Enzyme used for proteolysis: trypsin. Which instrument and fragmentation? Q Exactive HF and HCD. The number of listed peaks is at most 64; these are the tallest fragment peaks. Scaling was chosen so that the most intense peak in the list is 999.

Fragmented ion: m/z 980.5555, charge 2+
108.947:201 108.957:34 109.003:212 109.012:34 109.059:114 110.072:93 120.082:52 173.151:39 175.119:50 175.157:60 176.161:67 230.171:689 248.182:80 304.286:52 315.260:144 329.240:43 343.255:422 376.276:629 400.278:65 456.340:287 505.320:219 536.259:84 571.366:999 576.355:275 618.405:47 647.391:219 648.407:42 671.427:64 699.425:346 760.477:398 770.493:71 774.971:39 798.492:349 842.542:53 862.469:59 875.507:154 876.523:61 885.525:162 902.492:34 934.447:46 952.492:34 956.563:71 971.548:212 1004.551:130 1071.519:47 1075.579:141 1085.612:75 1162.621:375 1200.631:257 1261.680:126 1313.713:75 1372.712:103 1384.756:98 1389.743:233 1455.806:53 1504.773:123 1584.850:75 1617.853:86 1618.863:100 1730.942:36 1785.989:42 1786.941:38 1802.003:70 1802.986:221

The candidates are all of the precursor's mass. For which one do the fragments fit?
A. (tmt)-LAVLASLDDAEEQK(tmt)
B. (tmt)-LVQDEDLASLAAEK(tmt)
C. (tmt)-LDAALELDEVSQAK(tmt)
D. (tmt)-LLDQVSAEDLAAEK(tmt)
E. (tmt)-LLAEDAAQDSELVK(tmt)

D - (tmt)-LLDQVSAEDLAAEK(tmt). The counts of b and y ions that match are 4 for A, 12 for B, 4 for C, 26 for D and 6 for E.

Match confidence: confident
Marked peaks: b3 at 571.366, intact tag at 230.171, y1 at 376.276, b1 at 343.255, y5 at 760.477, y9 at 1162.621, b5 at 798.492, b4 at 699.425, b2 at 456.340, y3 at 576.355, b9 at 1200.631, y11 at 1389.743, y2 at 505.320, y4 at 647.391, p-H2O++ at 971.548, b6 at 885.525, y6 at 875.507, a1 at 315.260, y8 at 1075.579, y7 at 1004.551, y10 at 1261.680, y12 at 1504.773, y11-NH3 at 1372.712, y13 13C at 1618.863, b11 at 1384.756, y13 at 1617.853, b10 at 1313.713, b13 at 1584.850, b8 at 1085.612, b7 at 956.563, a4 at 671.427, b12 at 1455.806